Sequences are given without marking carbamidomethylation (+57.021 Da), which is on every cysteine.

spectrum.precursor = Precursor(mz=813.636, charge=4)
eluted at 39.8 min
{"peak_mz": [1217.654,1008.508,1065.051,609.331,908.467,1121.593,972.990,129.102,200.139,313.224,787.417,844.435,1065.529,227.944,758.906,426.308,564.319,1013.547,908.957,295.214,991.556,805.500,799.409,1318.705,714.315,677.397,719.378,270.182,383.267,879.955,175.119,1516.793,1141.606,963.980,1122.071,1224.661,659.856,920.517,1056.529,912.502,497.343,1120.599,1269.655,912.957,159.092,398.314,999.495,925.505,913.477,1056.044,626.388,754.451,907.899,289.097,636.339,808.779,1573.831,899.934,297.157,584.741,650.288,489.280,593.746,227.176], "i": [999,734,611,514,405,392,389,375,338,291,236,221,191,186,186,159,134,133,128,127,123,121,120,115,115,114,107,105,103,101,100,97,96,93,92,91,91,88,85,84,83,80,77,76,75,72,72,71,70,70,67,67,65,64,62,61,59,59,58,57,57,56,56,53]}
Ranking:
1) CQVKDHEDSSLQWSNPAQQTLYFGEKR, 0.90
Modifications: only the fixed ones
Elemental formula: C140H211N41O47S
Theoretical neutral mass: 3250.5102 Da
Bonds covered: 13 of 26
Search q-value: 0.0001
Species: Mus musculus
Precursor neutral mass: 3250.515 Da
Order taken from the database: C1-Q2, V3-S10, W13-N15, P16-A17, G24-K26
Annotation:
y(1)	175.12
y(4)	489.28
y(5)	636.34
y(6)	799.41
y(7)	912.50
y(8)	1013.55
y(9)	1141.61
y(10)	1269.66
y(12) 2+	719.38
y(15) 2+	912.96
b(2)	289.10
b(10) 2+	593.75
b(11) 2+	650.29
b(12) 2+	714.32
b(15) 2+	907.90
b(10)-H2O 2+	584.74
imm W	159.09
Looks chimeric with: AKIIAEGANGPTTPEADKIFLER/3 at m/z 814.44, with b(2) 200.14, b(3) 313.22, b(4) 426.31, b(5) 497.34, y(4) 564.32, b(6) 626.39, y(5) 677.40, b(8) 754.45, y(6) 805.50, y(7) 920.52, y(8) 991.56, y(9) 1120.60, y(10) 1217.65, b(13) 1224.66, y(11) 1318.71, y(14) 1573.83

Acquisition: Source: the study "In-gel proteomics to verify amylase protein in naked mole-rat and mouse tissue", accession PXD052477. Species listed for the study: Mus musculus and Heterocephalus glaber. Digested with trypsin. MS/MS on Orbitrap Exploris 480, fragmentation by HCD.